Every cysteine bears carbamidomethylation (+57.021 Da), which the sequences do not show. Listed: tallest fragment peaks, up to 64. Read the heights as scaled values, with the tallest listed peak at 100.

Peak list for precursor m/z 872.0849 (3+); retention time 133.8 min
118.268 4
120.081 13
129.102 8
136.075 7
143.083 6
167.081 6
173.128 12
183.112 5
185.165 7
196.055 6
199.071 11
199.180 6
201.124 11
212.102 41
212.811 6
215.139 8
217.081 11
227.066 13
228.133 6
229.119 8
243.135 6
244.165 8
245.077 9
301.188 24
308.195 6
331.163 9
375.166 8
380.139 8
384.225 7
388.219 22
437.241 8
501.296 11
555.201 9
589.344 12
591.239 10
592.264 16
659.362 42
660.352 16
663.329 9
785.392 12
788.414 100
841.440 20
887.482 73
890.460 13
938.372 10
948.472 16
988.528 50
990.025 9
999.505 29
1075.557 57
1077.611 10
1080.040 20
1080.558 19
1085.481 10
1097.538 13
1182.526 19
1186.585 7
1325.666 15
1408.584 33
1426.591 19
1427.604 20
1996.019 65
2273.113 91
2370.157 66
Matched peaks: 788.41 y8, 2273.11 y21, 887.48 y9, 2370.16 y22, 1996.02 y19, 1075.56 y11, 988.53 y10, 659.36 y7, 212.10 internal PN, 1408.58 b12-H2O, 301.19 y3, 388.22 y4, 1427.60 b12 iso1, 1080.04 y20 2+, 1426.59 b12, 1325.67 y13, 890.46 y17 2+, 227.07 b2-H2O, 173.13 internal LS-CO, 501.30 y5, 201.12 internal LS, 217.08 a2, 591.24 internal PNYTD, 245.08 b2, 663.33 y13 2+, 375.17 internal PNY, 229.12 internal VE, 244.17 y2, 380.14 internal ELD[Cation:Na], 215.14 internal IE-CO, 129.10 y1-H2O, 136.08 Imm-Y, 243.14 internal IE, 183.11 internal LS-H2O
Best hit: EDPNYTDVIELDLSTVEASLSGPK plus a sodium ion in place of a proton (+21.982 Da), site not determined
How sure: 90%
Also possible: -
Protein: Aconitate hydratase A (acnA, P63433) | Protein's organism: Staphylococcus aureus

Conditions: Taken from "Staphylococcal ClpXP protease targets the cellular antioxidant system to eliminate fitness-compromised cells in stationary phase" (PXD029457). In terms of species, the sample is from Staphylococcus aureus. Digestion of the proteins employed trypsin. The peptides were measured on Orbitrap Fusion Lumos.